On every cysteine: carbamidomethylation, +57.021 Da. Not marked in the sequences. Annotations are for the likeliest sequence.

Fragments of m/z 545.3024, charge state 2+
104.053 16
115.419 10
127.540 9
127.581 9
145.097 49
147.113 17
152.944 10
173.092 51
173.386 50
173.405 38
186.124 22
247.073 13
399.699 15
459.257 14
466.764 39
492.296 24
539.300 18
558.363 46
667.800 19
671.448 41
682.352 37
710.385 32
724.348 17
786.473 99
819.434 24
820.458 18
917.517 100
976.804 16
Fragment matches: 147.113 [y1+ +K]; 558.363 [y6+]; 671.448 [y7+ +L]; 786.473 [y8+ +D]; 917.517 [y9+ +M]; 459.257 [y9++]; 173.092 [b2+ +TA]; 145.097 [a2+]; 247.073 [int. MD]; 104.053 [imm M]
Interpretation: TAMDLGAVAIK (almost certain)
Mods: none | Elemental formula: C47H84N12O15S | Share of listed intensity explained: 52% | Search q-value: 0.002 | Organism: Ferrimicrobium acidiphilum | Measured neutral mass: 1088.590 Da | Residues whose order the peaks leave open: T1-A2, G6-I10

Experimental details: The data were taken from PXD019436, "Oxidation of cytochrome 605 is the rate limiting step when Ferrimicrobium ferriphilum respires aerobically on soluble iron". The sample was prepared from Ferrimicrobium acidiphilum DSM 19497. Conditions of this sample: run type: fraction series; strain: DSM 19497; material: cells; fraction: basic reverse phase fraction 09. The proteins were cleaved with trypsin. The peptide ions were fragmented by HCD; the mass spectrometer was Orbitrap Fusion.